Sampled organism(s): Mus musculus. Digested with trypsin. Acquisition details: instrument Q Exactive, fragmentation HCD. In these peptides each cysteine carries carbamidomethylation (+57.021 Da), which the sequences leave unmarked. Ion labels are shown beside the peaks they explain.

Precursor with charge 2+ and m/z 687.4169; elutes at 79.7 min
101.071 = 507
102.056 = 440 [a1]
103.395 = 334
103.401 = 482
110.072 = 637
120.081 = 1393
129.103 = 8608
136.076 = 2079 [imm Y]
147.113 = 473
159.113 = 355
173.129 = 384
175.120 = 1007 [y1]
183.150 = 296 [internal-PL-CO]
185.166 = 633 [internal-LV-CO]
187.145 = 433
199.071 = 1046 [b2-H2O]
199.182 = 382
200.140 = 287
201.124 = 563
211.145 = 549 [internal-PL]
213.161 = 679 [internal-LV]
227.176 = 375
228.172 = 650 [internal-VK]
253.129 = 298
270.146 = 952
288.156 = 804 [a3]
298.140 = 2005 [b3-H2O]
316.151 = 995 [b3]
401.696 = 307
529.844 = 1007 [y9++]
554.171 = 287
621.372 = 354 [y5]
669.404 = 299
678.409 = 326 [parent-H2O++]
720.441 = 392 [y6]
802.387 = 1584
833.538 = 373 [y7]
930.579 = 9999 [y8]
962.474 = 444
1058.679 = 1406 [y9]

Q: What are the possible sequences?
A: (+42.01)-SSVKPLVYAVIR
Certainty: high, 99%
Close rivals: none